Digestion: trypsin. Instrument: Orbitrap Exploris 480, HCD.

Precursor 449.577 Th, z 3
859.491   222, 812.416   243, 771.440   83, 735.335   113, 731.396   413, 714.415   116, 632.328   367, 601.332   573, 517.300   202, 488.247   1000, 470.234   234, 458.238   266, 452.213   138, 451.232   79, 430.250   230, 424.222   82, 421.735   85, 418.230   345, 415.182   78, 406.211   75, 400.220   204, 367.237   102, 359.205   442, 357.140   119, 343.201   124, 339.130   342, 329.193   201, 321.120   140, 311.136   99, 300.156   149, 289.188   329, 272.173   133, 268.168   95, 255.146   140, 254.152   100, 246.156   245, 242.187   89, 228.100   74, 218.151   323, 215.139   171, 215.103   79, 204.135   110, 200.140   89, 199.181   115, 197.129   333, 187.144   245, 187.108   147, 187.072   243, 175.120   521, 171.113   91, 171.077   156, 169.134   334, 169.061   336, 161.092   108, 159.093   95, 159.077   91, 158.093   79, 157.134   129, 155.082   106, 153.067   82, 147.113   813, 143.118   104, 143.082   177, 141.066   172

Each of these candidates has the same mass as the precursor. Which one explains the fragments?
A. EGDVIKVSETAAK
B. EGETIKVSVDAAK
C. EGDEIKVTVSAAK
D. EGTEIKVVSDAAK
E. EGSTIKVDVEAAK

(E)
The number of matched b and y ions is 4 for A, 4 for B, 4 for C, 4 for D and 10 for E.

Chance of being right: 99%
Fragment ions: 147.113 -> y1, 159.077 -> a2, 169.061 -> b2-H2O, 187.072 -> b2, 200.140 -> y2-H2O, 218.151 -> y2, 289.188 -> y3, 300.156 -> b6-NH3++, 343.201 -> int. KVD, 357.140 -> b4-H2O, 400.220 -> y4-H2O, 415.182 -> int. DVEA, 418.230 -> y4, 421.735 -> y8-NH3++, 430.250 -> y8++, 517.300 -> y5, 632.328 -> y6, 731.396 -> y7, 812.416 -> b8-H2O, 859.491 -> y8